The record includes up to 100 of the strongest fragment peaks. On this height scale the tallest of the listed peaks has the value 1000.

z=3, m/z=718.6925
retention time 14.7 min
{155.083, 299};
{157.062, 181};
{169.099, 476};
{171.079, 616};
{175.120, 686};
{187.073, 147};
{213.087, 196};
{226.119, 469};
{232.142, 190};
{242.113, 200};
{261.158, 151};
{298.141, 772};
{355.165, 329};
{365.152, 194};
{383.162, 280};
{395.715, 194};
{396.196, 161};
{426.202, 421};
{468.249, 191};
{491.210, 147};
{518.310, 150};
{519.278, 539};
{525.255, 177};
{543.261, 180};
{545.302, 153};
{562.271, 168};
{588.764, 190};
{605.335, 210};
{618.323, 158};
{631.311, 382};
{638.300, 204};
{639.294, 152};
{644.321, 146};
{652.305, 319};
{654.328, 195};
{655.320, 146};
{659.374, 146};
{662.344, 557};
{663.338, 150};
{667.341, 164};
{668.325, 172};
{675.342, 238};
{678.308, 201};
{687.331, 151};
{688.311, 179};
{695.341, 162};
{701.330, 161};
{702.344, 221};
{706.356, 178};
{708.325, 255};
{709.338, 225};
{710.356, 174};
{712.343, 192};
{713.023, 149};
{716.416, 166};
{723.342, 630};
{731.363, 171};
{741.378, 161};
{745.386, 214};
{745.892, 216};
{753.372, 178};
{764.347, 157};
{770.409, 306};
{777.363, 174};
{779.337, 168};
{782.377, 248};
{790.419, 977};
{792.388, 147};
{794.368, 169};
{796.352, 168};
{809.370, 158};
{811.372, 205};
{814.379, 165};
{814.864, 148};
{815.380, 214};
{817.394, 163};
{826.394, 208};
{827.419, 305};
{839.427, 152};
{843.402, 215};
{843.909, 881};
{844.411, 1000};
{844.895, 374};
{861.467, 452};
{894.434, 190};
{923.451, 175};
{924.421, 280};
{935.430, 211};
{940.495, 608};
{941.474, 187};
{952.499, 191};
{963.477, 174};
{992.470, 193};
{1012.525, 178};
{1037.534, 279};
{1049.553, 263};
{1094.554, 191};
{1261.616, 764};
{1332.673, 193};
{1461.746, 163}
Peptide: VAPAEPQEAPDSTAAGGSASK(cam)R
Probability: 0.70
Matched peaks:
175.120 → y1
298.141 → int(PAE)
355.165 → int(EPQ)
395.715 → y8++
426.202 → int(AEPQ)
468.249 → b5
518.310 → y4
605.335 → y5
631.311 → y13++
675.342 → b7-H2O
702.344 → y7-NH3
713.023 → p-NH3+++
731.363 → y15++
790.419 → y8
843.909 → y17++
844.411 → y9-NH3
861.467 → y9
935.430 → y19-NH3++
992.470 → y20++
1049.553 → y11
1261.616 → y13
1332.673 → y14

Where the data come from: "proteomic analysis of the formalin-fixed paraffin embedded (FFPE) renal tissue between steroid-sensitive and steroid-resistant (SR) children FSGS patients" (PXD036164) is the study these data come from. Sample: Homo sapiens. The sample: material: kidney biopsy, formalin-fixed paraffin-embedded; clinical group: focal segmental glomerulosclerosis (children). Peptides were produced with trypsin as the protease. The peptide ions were fragmented by HCD; the mass spectrometer was Q Exactive HF.